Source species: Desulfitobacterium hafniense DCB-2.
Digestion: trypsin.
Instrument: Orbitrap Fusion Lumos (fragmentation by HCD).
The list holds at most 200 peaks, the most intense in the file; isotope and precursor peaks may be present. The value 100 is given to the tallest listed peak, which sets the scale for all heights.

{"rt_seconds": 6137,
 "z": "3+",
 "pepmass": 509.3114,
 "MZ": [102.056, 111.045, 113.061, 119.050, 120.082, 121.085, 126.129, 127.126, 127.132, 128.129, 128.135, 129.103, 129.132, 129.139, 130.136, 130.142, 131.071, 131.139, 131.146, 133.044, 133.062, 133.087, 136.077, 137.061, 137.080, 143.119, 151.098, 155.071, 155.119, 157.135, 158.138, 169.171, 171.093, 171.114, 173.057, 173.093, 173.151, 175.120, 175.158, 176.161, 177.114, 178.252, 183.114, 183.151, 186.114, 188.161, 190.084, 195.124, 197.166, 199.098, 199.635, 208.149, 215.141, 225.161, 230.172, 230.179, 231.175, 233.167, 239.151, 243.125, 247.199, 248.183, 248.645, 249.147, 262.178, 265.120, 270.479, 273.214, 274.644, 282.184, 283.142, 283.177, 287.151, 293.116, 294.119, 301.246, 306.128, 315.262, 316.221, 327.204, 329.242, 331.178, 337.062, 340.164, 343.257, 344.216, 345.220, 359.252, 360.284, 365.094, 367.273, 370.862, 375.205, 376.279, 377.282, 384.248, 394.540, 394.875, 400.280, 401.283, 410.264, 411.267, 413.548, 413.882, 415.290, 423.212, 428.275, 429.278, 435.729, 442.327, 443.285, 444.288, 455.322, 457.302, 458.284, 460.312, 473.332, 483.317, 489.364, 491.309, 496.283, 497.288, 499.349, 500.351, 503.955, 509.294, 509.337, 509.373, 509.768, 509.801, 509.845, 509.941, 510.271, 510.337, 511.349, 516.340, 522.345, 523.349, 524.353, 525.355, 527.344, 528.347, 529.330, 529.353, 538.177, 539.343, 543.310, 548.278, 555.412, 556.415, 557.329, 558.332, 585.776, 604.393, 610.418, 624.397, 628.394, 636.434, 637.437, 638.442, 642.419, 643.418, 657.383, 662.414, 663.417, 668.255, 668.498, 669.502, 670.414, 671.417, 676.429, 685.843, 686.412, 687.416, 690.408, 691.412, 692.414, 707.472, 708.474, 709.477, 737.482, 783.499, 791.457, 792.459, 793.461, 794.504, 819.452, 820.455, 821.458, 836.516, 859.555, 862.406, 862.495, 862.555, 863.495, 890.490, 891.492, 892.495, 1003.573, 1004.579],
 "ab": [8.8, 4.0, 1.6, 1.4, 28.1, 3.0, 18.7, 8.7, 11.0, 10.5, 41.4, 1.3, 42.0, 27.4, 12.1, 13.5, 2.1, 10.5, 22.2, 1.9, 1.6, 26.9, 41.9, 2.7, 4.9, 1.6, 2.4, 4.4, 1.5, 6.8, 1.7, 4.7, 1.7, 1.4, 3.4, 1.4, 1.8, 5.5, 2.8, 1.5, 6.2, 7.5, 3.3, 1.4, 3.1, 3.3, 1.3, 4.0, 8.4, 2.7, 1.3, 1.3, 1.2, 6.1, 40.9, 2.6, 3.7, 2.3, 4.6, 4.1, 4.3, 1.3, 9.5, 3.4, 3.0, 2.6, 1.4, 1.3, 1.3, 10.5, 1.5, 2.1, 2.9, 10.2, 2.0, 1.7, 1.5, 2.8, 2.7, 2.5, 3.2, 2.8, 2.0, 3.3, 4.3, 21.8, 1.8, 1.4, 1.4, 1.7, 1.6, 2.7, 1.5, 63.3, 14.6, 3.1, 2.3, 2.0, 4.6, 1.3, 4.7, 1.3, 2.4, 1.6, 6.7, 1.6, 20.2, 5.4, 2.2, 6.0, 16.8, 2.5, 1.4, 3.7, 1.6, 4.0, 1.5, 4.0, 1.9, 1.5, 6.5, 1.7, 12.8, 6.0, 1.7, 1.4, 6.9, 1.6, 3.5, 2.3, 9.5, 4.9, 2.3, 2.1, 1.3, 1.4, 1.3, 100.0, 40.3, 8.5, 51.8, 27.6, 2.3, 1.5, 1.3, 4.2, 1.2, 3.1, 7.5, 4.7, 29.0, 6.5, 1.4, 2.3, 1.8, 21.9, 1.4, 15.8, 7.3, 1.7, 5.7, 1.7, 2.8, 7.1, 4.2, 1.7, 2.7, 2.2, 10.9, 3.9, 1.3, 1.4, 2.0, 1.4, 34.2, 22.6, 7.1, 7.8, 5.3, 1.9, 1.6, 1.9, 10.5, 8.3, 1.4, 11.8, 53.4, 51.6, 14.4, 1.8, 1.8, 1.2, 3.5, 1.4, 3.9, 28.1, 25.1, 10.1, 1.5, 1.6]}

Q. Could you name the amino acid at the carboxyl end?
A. Lysine [K].

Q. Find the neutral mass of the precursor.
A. 1524.912 Da [(m/z − 1.00728) × 3].

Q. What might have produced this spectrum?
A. {"[+229.1629]-PTVYEAIFK[+229.1629]": "99%"}

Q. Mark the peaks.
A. immonium E at 102.056, immonium F at 120.082, immonium F 13C at 121.085, tag reporter at 126.129, tag reporter at 127.126, tag reporter at 127.132, tag reporter at 128.129, tag reporter at 128.135, tag reporter at 129.132, tag reporter at 129.139, tag reporter at 130.136, tag reporter at 130.142, tag reporter at 131.139, tag reporter at 131.146, immonium Y at 136.077, immonium Y 13C at 137.080, tag ion at 230.172, tag ion 13C at 231.175, y2(2+) at 262.178, YE-28 internal at 265.120, YE internal at 293.116, YE internal 13C at 294.119, y1-17 at 359.252, y1 at 376.279, y1 13C at 377.282, a2 at 400.280, a2 13C at 401.283, b2-18 at 410.264, b2-18 13C at 411.267, b2 at 428.275, b2 13C at 429.278, a3 at 499.349, a3 13C at 500.351, y2 at 523.349, y2 13C at 524.353, y2 13C2 at 525.355, b3 at 527.344, b3 13C at 528.347, b3 13C2 at 529.353, y3 at 636.434, y3 13C at 637.437, y3 13C2 at 638.442, a4 at 662.414, a4 13C at 663.417, b4 at 690.408, b4 13C at 691.412, b4 13C2 at 692.414, y4 at 707.472, y4 13C at 708.474, y4 13C2 at 709.477, a5 at 791.457, a5 13C at 792.459, a5 13C2 at 793.461, b5 at 819.452, b5 13C at 820.455, b5 13C2 at 821.458, y5 at 836.516, a6 at 862.495, b6 at 890.490, b6 13C at 891.492, b6 13C2 at 892.495, b7 at 1003.573, b7 13C at 1004.579

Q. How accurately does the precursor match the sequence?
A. Calculated m/z 509.3059 implies an error of +10.9 ppm.

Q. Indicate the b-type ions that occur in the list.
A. b2, b3, b4, b5, b6 and b7.

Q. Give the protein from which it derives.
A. L-lactate permease (Dhaf_3406, B8FPJ2), residues 351 to 359.